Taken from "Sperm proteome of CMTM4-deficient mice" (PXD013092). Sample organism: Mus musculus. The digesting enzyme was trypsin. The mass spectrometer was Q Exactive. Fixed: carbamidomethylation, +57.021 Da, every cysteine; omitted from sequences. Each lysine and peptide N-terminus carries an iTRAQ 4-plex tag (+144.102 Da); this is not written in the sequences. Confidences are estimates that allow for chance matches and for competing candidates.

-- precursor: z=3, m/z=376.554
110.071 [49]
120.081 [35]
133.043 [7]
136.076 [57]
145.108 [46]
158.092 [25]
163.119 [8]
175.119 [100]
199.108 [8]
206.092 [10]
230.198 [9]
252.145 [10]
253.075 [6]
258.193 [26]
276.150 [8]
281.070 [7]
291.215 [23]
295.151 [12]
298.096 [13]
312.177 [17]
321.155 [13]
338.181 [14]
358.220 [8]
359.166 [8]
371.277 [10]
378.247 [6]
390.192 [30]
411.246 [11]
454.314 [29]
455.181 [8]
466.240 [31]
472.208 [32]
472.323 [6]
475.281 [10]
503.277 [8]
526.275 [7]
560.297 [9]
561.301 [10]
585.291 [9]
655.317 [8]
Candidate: ILTALCHR
Posterior probability: 0.99
Molecular formula: C46[13C]3H86N15[15N]O12S; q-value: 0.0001; Protein: Tyrosine-protein kinase BAZ1B (Baz1b, Q9Z277); Species: Mus musculus
Peaks accounted for:
- 110.071: immonium H
- 133.043: immonium C(cam)
- 145.108: cleaved tag
- 158.092: y1-NH3
- 175.119: y1
- 230.198: a1
- 258.193: b1
- 295.151: y2-NH3
- 298.096: int(CH)
- 312.177: y2
- 371.277: b2
- 454.314: b3-H2O
- 455.181: y3-NH3
- 472.208: y3
- 472.323: b3
- 585.291: y4